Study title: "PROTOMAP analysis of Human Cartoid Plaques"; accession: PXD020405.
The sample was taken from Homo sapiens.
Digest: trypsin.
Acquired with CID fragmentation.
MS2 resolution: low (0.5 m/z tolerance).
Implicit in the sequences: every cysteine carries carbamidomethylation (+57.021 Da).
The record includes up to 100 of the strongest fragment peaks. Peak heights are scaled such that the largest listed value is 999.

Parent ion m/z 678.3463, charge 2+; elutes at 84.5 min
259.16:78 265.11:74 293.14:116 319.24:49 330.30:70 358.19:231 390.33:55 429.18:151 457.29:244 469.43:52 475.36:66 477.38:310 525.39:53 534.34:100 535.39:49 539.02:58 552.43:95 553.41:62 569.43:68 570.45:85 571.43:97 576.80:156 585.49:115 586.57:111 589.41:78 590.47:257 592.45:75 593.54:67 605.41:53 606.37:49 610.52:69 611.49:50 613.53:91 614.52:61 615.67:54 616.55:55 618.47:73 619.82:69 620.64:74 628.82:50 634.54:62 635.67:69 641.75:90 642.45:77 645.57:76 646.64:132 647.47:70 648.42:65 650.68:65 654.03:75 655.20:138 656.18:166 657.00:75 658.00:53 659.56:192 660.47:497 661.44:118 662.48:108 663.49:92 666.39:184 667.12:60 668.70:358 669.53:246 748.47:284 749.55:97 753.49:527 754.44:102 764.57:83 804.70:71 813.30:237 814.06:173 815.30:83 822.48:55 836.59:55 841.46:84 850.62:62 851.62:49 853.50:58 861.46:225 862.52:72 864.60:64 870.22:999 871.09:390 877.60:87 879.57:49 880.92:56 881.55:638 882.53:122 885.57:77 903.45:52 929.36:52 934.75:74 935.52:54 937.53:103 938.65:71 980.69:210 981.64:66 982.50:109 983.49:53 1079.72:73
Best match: EM(+15.99)VVQYISATAK
Match probability: 0.99
Alternative assignments: none found
Mods: oxidation on M2
Molecular formula: C59H98N14O20S
Precursor mass error: -1.6 ppm
Matched intensity: 30%
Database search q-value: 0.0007
From protein: Protein diaphanous homolog 2 (DIAPH2, O60879)
Peak labels: y8 = 881.55, y7 = 753.49, y5 = 477.38, b6-H2O = 748.47, y6 = 590.47, b4-H2O = 457.29, b3-H2O = 358.19, b7-H2O = 861.46, y9 = 980.69, y8 13C = 882.53, y7 13C = 754.44, b6-H2O 13C = 749.55, b2-H2O = 259.16, y10 = 1079.72, b4 = 475.36, y9 13C = 981.64, y8-NH3 = 864.60, y4 = 390.33, b7 = 879.57, y3 = 319.24